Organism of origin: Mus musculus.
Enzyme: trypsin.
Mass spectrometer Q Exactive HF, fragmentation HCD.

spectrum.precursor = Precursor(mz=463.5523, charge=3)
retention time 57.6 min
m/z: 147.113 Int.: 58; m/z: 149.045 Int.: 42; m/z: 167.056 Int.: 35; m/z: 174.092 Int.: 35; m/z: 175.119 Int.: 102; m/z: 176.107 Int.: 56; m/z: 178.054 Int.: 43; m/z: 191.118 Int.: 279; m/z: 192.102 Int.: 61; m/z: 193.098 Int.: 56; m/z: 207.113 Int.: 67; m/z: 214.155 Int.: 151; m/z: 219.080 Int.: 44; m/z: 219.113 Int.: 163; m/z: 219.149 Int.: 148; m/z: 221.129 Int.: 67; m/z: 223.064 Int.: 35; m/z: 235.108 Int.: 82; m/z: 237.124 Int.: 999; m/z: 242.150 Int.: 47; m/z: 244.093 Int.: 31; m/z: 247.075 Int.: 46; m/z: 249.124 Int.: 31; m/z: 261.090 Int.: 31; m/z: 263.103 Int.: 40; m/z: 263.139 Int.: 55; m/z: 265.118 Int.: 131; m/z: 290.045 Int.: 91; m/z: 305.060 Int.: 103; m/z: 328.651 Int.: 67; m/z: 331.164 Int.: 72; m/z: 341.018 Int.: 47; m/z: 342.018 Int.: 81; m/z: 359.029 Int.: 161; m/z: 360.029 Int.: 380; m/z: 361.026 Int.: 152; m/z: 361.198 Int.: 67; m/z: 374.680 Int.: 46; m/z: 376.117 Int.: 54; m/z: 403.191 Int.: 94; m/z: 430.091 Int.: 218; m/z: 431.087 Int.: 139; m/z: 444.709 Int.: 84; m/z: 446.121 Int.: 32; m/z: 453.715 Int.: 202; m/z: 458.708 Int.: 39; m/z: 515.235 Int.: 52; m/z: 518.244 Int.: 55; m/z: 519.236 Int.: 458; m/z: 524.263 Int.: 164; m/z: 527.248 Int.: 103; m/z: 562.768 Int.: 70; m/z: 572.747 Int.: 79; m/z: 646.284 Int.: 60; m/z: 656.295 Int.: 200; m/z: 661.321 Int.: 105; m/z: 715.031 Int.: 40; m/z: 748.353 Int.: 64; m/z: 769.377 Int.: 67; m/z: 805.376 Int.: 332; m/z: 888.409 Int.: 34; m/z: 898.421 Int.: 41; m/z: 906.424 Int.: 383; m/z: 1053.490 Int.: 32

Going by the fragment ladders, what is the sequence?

The precursor sits at m/z 463.5523 with charge 3+, so the neutral mass is 1387.635 Da.

y series read C-terminus first; origin at water plus a proton (19.018):
y1 175.119: +156.101 = R
y2 361.198: +186.079 = W
y3 524.263: +163.065 = Y
y4 661.321: +137.058 = H
y5 748.353: +87.032 = S
y6 805.376: +57.023 = G
y7 906.424: +101.048 = T
y8 1053.490: +147.066 = F
From the last y ion to the intact peptide (MH+): 335.15 = a gap of unknown composition

Reading, N- to C-terminus: [gap 335.15]FTGSHYWR (unresolved stretches are given as masses).

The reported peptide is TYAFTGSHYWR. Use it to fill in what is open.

- TYA: calculated 335.148, observed 335.15
Total: 1387.631 Da calculated, 1387.635 Da from the precursor.

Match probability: 99%
Matched peaks:
y1: 175.119
AF-CO internal: 191.118
YA-CO internal: 207.113
AF internal: 219.113
FT-CO internal: 221.129
YA internal: 235.108
a2: 237.124
FT internal: 249.124
b2: 265.118
y4²⁺: 331.164
y2: 361.198
y5²⁺: 374.680
y6²⁺: 403.191
y7-H2O²⁺: 444.709
y7²⁺: 453.715
y8-H2O²⁺: 518.244
y3: 524.263
y8²⁺: 527.248
y9²⁺: 562.768
y4: 661.321
y5: 748.353
y6: 805.376
y7-H2O: 888.409
y7: 906.424
y8: 1053.490